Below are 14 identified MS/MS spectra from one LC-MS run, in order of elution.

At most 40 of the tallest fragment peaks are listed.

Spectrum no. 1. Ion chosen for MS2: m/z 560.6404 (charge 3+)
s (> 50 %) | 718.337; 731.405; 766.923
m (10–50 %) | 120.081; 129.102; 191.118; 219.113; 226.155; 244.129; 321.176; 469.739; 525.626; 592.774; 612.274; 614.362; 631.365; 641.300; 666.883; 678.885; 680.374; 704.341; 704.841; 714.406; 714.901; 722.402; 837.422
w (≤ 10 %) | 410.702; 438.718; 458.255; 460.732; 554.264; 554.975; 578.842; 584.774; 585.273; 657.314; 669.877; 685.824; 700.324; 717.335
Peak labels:
ion	m/z
imm(F)	120.081
a2	191.118
b2	219.113
y3	321.176
y11++	631.365
y12++	666.883
b12++	680.374
y13-H2O++	722.402
y13++	731.405
y14++	766.923
First choice: FAEAVQKSRKVDSKS
P(correct): 90%
Modifications: none | Molecular formula: C72H122N22O24 | Monoisotopic mass: 1678.9002 Da | Mass error: -0.5 ppm | Source protein: Carbamoyl-phosphate synthase [ammonia], mitochondrial (CPS1, P31327) | Protein's organism: Homo sapiens | Measured neutral mass: 1678.899 Da

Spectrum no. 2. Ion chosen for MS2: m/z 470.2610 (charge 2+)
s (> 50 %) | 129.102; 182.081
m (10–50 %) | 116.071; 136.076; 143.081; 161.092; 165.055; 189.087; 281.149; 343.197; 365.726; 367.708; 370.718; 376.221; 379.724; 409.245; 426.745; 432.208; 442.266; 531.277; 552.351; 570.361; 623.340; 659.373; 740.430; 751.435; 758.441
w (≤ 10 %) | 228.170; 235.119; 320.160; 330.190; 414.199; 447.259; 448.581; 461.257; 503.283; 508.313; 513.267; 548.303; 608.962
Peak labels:
ion	m/z
imm(Y)	136.076
a2	161.092
y1	182.081
b2	189.087
internal VK	228.170
y2	281.149
b6++	330.190
internal KDV	343.197
y6-NH3++	367.708
b7-H2O++	370.718
y6++	376.221
b7++	379.724
y3	409.245
b4-H2O	414.199
y7++	426.745
b4	432.208
internal DVKV	442.266
precursor-H2O++	461.257
a5	503.283
y4	508.313
b5-H2O	513.267
b5	531.277
y5	623.340
b6	659.373
b7-H2O	740.430
y6	751.435
b7	758.441
First choice: STKDVKVY
P(correct): 99%
Modifications: none | Molecular formula: C42H70N10O14 | Monoisotopic mass: 938.5073 Da | Mass error: +0.2 ppm | Source protein: Carbamoyl-phosphate synthase [ammonia], mitochondrial (CPS1, P31327) | Protein's organism: Homo sapiens | Measured neutral mass: 938.507 Da

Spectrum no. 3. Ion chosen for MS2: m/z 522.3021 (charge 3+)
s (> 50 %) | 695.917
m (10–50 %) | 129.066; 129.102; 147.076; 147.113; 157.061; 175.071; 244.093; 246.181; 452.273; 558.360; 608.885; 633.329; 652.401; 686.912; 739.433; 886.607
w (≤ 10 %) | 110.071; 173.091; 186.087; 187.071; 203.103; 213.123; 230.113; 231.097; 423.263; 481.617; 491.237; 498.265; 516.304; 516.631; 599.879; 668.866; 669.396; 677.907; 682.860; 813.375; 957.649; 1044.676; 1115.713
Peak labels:
ion	m/z
y1-H2O	129.102
a2	147.076
y1	147.113
b2-H2O	157.061
internal TA	173.091
b2	175.071
internal ASA	230.113
b3-H2O	244.093
y2	246.181
precursor-H2O+++	516.304
precursor-NH3+++	516.631
y11++	558.360
y12-H2O++	599.879
y12++	608.885
y13++	652.401
y14-H2O++	686.912
y14++	695.917
y15++	739.433
y8	886.607
y9	957.649
y10	1044.676
y11	1115.713
First choice: SSSSTASASAKKIIVK
P(correct): 99%
Modifications: none | Molecular formula: C66H121N19O24 | Monoisotopic mass: 1563.8832 Da | Mass error: +0.8 ppm | Source protein: Hydroxyacyl-coenzyme A dehydrogenase, mitochondrial (HADH, Q16836) | Protein's organism: Homo sapiens | Measured neutral mass: 1563.884 Da

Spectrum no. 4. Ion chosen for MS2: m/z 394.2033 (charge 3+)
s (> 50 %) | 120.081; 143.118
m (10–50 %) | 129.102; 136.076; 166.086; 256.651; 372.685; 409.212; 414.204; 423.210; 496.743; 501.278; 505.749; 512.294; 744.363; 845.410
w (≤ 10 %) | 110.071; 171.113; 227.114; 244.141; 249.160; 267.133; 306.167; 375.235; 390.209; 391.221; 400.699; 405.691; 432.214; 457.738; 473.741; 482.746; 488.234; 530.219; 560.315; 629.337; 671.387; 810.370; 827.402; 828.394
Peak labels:
ion	m/z
imm(F)	120.081
a2	143.118
y1	166.086
b2	171.113
internal SR	244.141
y2	267.133
b7-H2O++	391.221
b8++	457.738
y8-H2O++	496.743
internal SREK	501.278
y8++	505.749
b6	671.387
First choice: GISREKQDTF
P(correct): 90%
Modifications: none | Molecular formula: C50H81N15O18 | Monoisotopic mass: 1179.5884 Da | Mass error: -0.3 ppm | Source protein: 3-ketoacyl-CoA thiolase, peroxisomal (ACAA1, P09110) | Protein's organism: Homo sapiens | Measured neutral mass: 1179.588 Da

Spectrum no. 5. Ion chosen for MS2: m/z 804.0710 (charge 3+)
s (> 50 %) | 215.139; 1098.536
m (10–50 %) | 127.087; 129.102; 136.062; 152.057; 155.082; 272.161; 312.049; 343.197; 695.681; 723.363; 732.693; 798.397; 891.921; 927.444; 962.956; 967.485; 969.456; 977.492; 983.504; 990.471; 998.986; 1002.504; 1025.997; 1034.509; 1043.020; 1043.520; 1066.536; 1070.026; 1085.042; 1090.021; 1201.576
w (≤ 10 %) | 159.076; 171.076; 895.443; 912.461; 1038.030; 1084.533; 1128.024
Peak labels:
ion	m/z
b2	159.076
y2	215.139
b3	272.161
b4	343.197
precursor-NH3+++	798.397
y8-NH3	895.443
y8	912.461
b19++	977.492
y9	983.504
y18-NH3++	990.471
y18++	998.986
b20-NH3++	1025.997
b20++	1034.509
y20-CH4SO++	1038.030
y20++	1070.026
b21-NH3++	1090.021
b21++	1098.536
y11	1201.576
First choice: TGLAAGAKTYKM[+15.9949]SMANRGQNQPV
P(correct): 85%
Also possible: another sequence or form, probability 15%
Modifications: oxidation on M12 | Molecular formula: C100H168N32O33S2 | Monoisotopic mass: 2409.1893 Da | Mass error: +0.8 ppm | Source protein: Carbamoyl-phosphate synthase [ammonia], mitochondrial (CPS1, P31327) | Protein's organism: Homo sapiens | Measured neutral mass: 2409.191 Da

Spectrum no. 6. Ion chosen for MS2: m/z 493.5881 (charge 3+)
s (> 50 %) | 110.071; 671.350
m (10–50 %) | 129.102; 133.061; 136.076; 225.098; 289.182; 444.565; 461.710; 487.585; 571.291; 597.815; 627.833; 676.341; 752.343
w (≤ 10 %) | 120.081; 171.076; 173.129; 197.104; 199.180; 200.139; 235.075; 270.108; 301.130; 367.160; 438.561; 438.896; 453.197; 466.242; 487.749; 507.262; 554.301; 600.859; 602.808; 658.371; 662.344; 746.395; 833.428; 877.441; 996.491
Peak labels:
ion	m/z
imm(H)	110.071
imm(F)	120.081
imm(Y)	136.076
a2	197.104
b2	225.098
y4++	289.182
b4	466.242
precursor-H2O+++	487.585
y8++	507.262
y9++	571.291
y10++	627.833
y11-H2O++	662.344
y11++	671.350
y6-NH3	746.395
y7-NH3	833.428
y8-NH3	996.491
First choice: HSIQYSGEVRRF
P(correct): 90%
Modifications: none | Molecular formula: C65H99N21O19 | Monoisotopic mass: 1477.7426 Da | Mass error: -0.1 ppm | Source protein: Catalase (CAT, P04040) | Protein's organism: Homo sapiens | Measured neutral mass: 1477.742 Da

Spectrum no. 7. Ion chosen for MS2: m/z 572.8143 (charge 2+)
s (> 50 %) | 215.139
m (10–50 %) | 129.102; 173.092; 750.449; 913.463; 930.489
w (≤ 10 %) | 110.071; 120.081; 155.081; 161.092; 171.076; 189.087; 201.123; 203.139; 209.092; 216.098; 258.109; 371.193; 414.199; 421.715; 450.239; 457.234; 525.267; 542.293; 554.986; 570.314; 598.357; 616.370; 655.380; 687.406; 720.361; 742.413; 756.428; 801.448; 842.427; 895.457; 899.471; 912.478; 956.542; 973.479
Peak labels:
ion	m/z
a2	161.092
b2-H2O	171.076
b2	189.087
internal SL	201.123
y2	215.139
b3-H2O	258.109
b4-H2O	371.193
internal VANE	414.199
b9-NH3++	457.234
b6-H2O	598.357
b6	616.370
b7	687.406
y7	756.428
b8	801.448
b9-H2O	912.478
b9-NH3	913.463
b9	930.489
y9	956.542
First choice: TSSLKVANEPV
P(correct): 99%
Modifications: none | Molecular formula: C49H85N13O18 | Monoisotopic mass: 1143.6136 Da | Mass error: +0.4 ppm | Source protein: Delta-1-pyrroline-5-carboxylate dehydrogenase, mitochondrial (ALDH4A1, P30038) | Protein's organism: Homo sapiens | Measured neutral mass: 1143.614 Da

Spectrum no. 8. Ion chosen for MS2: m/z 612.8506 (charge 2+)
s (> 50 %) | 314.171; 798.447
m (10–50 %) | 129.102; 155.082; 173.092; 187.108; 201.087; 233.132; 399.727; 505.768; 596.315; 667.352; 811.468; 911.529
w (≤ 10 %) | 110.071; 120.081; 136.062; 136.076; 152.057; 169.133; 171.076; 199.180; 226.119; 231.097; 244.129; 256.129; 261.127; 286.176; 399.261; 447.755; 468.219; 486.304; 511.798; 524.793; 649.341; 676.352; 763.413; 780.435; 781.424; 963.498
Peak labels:
ion	m/z
a2	173.092
b2	201.087
internal PQ	226.119
a3	286.176
b3	314.171
y7++	399.727
y8-NH3++	447.755
internal PQNQ	468.219
internal PQNQK	596.315
internal PQNQKA	667.352
y7-NH3	781.424
y7	798.447
y8	911.529
First choice: AEIIPQNQKAI
P(correct): 90%
Modifications: none | Molecular formula: C54H93N15O17 | Monoisotopic mass: 1223.6874 Da | Mass error: -0.6 ppm | Source protein: ATP synthase peripheral stalk subunit d, mitochondrial (ATP5PD, O75947) | Protein's organism: Homo sapiens | Measured neutral mass: 1223.687 Da

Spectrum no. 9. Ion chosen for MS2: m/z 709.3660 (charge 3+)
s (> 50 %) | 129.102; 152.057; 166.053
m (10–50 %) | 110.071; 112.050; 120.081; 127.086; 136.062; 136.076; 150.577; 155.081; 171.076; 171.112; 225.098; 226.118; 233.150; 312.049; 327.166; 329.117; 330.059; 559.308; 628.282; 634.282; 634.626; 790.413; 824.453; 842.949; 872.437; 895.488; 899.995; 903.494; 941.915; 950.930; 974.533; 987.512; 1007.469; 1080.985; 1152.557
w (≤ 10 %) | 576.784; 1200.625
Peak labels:
ion	m/z
imm(Y)	136.076
y1	166.053
y2	329.117
y9++	576.784
b7	790.413
b15++	842.949
b8	903.494
b9	974.533
y9	1152.557
b11	1200.625
First choice: KLAQGEYIAPEKIENIYM[+15.9949]
P(correct): 90%
Modifications: oxidation on M18 | Molecular formula: C96H152N22O30S | Monoisotopic mass: 2125.0765 Da | Mass error: -0.2 ppm | Source protein: Long-chain-fatty-acid--CoA ligase 1 (ACSL1, P33121) | Protein's organism: Homo sapiens | Measured neutral mass: 2125.076 Da

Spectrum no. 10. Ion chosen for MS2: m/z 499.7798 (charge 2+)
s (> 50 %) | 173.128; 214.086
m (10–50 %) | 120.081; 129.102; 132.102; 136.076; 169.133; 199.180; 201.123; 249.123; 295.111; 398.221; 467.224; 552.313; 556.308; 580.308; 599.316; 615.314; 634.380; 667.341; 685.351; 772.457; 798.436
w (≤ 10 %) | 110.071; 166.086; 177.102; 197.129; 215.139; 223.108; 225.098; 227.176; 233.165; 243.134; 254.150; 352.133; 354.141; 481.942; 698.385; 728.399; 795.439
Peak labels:
ion	m/z
imm(H)	110.071
y1	132.102
a2	173.128
b2	201.123
internal ESH	354.141
internal LESH	467.224
y5	556.308
b6	667.341
y6	685.351
y7	798.436
First choice: SLLESHISL
P(correct): 99%
Modifications: none | Molecular formula: C44H75N11O15 | Monoisotopic mass: 997.5444 Da | Mass error: +0.6 ppm | Source protein: Zinc finger protein 592 (ZNF592, Q92610) | Protein's organism: Homo sapiens | Measured neutral mass: 997.545 Da

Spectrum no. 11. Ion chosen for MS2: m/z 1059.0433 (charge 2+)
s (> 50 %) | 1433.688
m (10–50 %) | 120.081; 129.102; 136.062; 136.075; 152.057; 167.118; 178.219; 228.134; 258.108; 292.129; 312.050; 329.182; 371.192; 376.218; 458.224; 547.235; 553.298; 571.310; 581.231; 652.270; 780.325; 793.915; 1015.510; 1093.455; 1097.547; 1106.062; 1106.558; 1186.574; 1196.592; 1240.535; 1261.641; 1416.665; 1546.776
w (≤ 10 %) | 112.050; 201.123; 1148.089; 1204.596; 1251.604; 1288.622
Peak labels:
ion	m/z
imm(F)	120.081
b2	201.123
internal SFG	292.129
b3	329.182
internal QEL	371.192
y3	376.218
b4	458.224
b5-H2O	553.298
b5	571.310
y9	1015.510
y13-NH3	1416.665
y13	1433.688
y14	1546.776
First choice: TVQELLPSSFGPEDLQKTQ
P(correct): 90%
Modifications: none | Molecular formula: C93H149N23O33 | Monoisotopic mass: 2116.0688 Da | Mass error: +1.5 ppm | Source protein: Cytidine deaminase (CDA, P32320) | Protein's organism: Homo sapiens | Measured neutral mass: 2116.072 Da

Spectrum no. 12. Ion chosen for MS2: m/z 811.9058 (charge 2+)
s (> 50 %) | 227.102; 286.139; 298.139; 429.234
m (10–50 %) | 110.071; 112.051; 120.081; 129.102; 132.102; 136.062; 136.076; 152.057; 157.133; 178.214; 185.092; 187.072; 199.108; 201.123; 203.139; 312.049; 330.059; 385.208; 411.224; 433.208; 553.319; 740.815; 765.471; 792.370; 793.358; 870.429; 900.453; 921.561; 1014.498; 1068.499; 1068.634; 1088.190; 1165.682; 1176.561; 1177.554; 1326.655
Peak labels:
ion	m/z
imm(F)	120.081
y1	132.102
imm(Y)	136.076
b2	187.072
y2	203.139
b3	286.139
internal PEA	298.139
b4	385.208
y4-H2O	411.224
y4	429.234
b9-NH3	900.453
b12-H2O	1176.561
b12-NH3	1177.554
First choice: GEVVFNTGLGGYPEAI
P(correct): 90%
Modifications: none | Molecular formula: C74H111N17O24 | Monoisotopic mass: 1621.7988 Da | Mass error: -1.1 ppm | Source protein: Carbamoyl-phosphate synthase [ammonia], mitochondrial (CPS1, P31327) | Protein's organism: Homo sapiens | Measured neutral mass: 1621.797 Da

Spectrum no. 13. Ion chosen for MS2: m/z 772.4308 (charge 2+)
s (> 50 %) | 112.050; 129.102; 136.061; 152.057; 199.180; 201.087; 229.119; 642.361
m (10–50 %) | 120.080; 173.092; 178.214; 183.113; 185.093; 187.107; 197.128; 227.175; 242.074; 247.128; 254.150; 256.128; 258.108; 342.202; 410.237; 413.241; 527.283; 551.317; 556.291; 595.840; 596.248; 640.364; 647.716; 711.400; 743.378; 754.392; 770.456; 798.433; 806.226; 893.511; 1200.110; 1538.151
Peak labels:
ion	m/z
a2	199.180
b2	227.175
y2-H2O	229.119
y2	247.128
internal DAA	258.108
b3	342.202
b4	413.241
b7	640.364
b8	711.400
b9	798.433
b10-H2O	893.511
First choice: LLDAAGVASLLTTAEV
P(correct): 90%
Modifications: none | Molecular formula: C68H118N16O24 | Monoisotopic mass: 1542.8505 Da | Mass error: -2.2 ppm | Source protein: 60 kDa heat shock protein, mitochondrial (HSPD1, P10809) | Protein's organism: Homo sapiens | Measured neutral mass: 1542.847 Da

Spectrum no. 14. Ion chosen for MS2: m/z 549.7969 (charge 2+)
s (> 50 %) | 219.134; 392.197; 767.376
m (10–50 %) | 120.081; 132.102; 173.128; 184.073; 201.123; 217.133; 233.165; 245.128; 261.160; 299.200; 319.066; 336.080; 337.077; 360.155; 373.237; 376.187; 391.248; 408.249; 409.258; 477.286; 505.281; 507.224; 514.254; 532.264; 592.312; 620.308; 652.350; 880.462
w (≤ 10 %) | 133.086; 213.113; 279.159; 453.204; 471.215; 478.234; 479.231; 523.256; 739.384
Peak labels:
ion	m/z
imm(F)	120.081
y1	132.102
y2-H2O	201.123
internal PF-CO	217.133
y2	219.134
a2	233.165
internal PF	245.128
b2	261.160
internal DPF	360.155
b3	376.187
internal PFF	392.197
internal PFFL	505.281
internal DPFF	507.224
a5	592.312
b5	620.308
a6	739.384
b6	767.376
b7	880.462
First choice: FLDPFFLSI
P(correct): 99%
Modifications: none | Molecular formula: C57H79N9O13 | Monoisotopic mass: 1097.5797 Da | Mass error: -0.4 ppm | Source protein: Cytochrome P450 3A4 (CYP3A4, P08684) | Protein's organism: Homo sapiens | Measured neutral mass: 1097.579 Da

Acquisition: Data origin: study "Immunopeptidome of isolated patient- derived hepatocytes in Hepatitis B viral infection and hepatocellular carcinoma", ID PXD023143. The origin of the sample is Homo sapiens. Sample details: extract: HLA-I bound peptides (immunoprecipitation). Protease: none. Fragment spectra were generated by HCD and measured on Orbitrap Fusion Lumos.